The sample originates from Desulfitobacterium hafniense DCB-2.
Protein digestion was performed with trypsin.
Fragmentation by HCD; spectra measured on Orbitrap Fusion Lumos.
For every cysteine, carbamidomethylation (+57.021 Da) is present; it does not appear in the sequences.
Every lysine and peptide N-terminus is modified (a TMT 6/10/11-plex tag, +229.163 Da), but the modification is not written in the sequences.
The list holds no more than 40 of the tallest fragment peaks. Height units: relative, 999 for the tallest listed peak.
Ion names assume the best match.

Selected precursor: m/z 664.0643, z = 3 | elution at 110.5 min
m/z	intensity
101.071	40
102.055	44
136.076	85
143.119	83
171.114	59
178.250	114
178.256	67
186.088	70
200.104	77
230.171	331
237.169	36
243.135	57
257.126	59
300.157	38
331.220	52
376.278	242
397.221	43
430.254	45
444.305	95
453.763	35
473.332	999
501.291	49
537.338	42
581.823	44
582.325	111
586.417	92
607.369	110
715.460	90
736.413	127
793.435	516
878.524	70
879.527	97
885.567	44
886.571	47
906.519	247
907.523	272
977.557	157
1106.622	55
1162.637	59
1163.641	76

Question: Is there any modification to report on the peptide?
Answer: No, there is none to report.

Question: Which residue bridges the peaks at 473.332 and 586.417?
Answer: Measured gap 113.085 versus residue mass 113.084: a match to leucine or isoleucine (L/I).

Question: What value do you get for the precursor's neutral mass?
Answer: By the relation M = (m/z − 1.00728) × 3, M is 1989.171 Da.

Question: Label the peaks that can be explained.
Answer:
376.278 y_1 +K
473.332 y_2 +P
237.169 y_2 2+
586.417 y_3 +L
715.460 y_4 +E
885.567 y_6 +GL
331.220 b_1 +T
444.305 b_2 +L
607.369 b_3 +Y
736.413 b_4 +E
793.435 b_5 +G
906.519 b_6 +L
977.557 b_7 +A
1162.637 b_9 +QG
878.524 a_6
143.119 int. GL-CO
171.114 int. GL
186.088 int. QG
200.104 int. AQ
243.135 int. LE
257.126 int. AQG
300.157 int. EGL
101.071 Imm-Q
102.055 Imm-E
136.076 Imm-Y
230.171 cleaved tag
886.571 y_6 iso1
907.523 b_6 iso1
1163.641 b_9 iso1

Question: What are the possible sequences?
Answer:
1. TLYEGLAQGLELPK, probability 0.99